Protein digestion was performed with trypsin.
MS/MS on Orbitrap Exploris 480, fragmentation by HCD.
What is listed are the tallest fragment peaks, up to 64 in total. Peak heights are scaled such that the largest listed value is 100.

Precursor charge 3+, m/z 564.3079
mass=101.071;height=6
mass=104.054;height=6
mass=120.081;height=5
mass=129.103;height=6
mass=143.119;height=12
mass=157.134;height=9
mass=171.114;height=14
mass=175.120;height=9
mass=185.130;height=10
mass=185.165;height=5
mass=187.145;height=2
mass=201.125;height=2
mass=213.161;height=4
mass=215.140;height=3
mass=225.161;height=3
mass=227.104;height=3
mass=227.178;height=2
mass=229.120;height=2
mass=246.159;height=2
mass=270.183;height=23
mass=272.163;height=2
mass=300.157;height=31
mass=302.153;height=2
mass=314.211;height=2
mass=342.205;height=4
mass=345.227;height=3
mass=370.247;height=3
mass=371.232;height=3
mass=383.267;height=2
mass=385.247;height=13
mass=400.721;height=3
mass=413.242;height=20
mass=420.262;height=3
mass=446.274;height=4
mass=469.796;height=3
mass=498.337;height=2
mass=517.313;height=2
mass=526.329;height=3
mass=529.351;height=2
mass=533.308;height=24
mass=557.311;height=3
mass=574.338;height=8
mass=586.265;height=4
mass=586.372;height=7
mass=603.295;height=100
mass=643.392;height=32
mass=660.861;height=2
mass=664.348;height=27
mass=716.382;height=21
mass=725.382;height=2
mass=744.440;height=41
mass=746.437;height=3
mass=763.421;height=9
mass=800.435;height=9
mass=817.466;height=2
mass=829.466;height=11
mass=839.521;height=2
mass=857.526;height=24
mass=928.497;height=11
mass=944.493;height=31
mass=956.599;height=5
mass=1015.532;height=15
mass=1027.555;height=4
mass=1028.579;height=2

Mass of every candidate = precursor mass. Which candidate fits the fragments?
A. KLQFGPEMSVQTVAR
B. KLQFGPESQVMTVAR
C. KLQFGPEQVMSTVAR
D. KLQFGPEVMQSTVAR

KLQFGPEQVMSTVAR, choice C. Matched fragment ions of the b and y series: 9 for A, 10 for B, 14 for C and 10 for D.

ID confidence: 0.99
Fragment matches:
| m/z | ion |
|---|---|
| 101.07 | Imm-Q |
| 104.05 | Imm-M |
| 120.08 | Imm-F |
| 175.12 | y1 |
| 225.16 | b2-NH3 |
| 246.16 | y2 |
| 272.16 | internal TVA |
| 302.15 | internal FGP |
| 345.23 | y3 |
| 370.25 | b3 |
| 400.72 | b7²⁺ |
| 446.27 | y4 |
| 517.31 | b4 |
| 533.31 | y5 |
| 557.31 | b5-NH3 |
| 574.34 | b5 |
| 664.35 | y6 |
| 763.42 | y7 |
| 800.44 | b7 |
| 928.50 | b8 |
| 1027.56 | b9 |
Looks chimeric with: GIVLTGGGALLR/2 at m/z 563.86, with b2 171.11, b3 270.18, b4 383.27, y5 529.35, y6 586.37, y7 643.39, y8 744.44, y9 857.53, y10 956.60